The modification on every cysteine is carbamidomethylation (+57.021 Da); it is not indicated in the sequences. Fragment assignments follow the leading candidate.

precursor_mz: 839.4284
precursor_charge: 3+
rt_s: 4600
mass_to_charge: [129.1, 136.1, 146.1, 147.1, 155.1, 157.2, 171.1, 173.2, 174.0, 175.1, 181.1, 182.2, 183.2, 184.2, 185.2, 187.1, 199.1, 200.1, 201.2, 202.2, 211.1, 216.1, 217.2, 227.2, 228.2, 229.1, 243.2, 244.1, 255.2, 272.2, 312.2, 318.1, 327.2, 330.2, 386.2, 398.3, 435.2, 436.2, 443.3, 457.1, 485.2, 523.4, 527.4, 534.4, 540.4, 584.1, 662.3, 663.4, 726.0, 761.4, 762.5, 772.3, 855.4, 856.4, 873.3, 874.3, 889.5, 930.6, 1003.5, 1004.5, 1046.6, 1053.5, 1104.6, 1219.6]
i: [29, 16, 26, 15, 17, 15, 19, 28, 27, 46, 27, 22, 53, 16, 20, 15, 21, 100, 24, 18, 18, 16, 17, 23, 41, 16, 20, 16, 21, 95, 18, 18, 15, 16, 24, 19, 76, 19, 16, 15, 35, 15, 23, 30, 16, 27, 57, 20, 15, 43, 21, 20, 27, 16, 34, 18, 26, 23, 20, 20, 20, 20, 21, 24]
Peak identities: 272.2 = y2 or b3, 435.2 = y3, 662.3 = y5, 175.1 = y1, 761.4 = y6, 485.2 = b5, 873.3 = b9 or y15(2+), 534.4 = y4, 855.4 = b9-18, 889.5 = y7, 1219.6 = y10, 386.2 = b4, 527.4 = b11-18(2+), 255.2 = y2-17, 762.5 = y6 isotope, 1104.6 = y9, 185.2 = b2, 772.3 = b8, 663.4 = y5 isotope, 1053.5 = b11-18, 1003.5 = y8, 436.2 = y3 isotope, 136.1 = immonium Y, 157.2 = a2 or y1-18
Call: SPSNVTDATPTLLDTNQVQVYPR
Probability: 99%
Formula: C108H174N30O39 | Calculated monoisotopic mass: 2515.2554 Da | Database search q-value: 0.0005 | From protein: Uncharacterized protein (SPN3US_0022, G5DEB5) | Protein positions: 241-263 | Species: Salmonella phage | Specificity: one end was not made by the enzyme | Stretches of unproven order: S1-P2, S3-N4, T6-A8, T9-L13, Y21-P22

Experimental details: Sample source (organism): Salmonella phage SPN3US. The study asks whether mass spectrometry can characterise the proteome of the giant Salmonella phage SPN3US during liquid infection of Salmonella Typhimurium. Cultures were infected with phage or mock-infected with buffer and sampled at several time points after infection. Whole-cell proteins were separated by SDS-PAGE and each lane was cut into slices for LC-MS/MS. Digestion enzyme: trypsin. For these measurements the instrument was Orbitrap Fusion Lumos. Fragment m/z values are accurate only to about 0.5.